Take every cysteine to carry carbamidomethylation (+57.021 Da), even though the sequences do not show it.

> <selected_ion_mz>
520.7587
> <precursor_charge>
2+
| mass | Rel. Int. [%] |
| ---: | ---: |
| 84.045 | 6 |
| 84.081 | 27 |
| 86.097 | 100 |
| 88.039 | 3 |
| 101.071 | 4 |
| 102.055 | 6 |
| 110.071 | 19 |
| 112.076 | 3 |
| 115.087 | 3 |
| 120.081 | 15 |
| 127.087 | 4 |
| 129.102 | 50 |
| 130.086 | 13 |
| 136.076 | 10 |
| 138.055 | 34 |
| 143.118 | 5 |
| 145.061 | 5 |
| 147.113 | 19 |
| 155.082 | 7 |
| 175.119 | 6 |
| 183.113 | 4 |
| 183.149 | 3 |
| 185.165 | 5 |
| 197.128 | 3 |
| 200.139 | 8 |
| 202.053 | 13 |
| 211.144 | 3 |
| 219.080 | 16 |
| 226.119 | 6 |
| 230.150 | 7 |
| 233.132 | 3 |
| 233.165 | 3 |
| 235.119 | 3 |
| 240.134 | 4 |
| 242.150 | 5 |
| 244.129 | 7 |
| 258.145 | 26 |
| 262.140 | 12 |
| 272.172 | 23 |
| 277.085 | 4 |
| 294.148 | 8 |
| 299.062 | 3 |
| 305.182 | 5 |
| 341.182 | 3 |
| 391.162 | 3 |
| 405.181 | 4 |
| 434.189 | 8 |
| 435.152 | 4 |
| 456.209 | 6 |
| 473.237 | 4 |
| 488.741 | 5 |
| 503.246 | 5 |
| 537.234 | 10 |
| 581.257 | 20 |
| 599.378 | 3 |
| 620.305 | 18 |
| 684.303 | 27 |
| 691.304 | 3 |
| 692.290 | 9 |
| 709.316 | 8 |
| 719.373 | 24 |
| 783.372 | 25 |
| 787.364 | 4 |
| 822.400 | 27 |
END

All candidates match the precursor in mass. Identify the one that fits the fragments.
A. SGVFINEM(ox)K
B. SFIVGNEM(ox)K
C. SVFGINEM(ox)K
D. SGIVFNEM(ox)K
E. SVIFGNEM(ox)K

Which one? D, SGIVFNEM(ox)K. The counts of b and y ions that match are 5 for A, 3 for B, 3 for C, 7 for D and 3 for E.

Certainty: 99%
Fragment annotation:
imm(E-H2O) 84.05
imm(K-NH3) 84.08
imm(L/I) 86.10
imm(E) 102.06
imm(F) 120.08
y1-H2O 129.10
y1-NH3 130.09
b2 145.06
y1 147.11
a3 230.15
b3-H2O 240.13
b3 258.15
y2 294.15
FNE internal 391.16
y3-H2O 405.18
y4-CH4SO 473.24
y4 537.23
y5-CH4SO 620.31
y5 684.30
y6-CH4SO 719.37
y6 783.37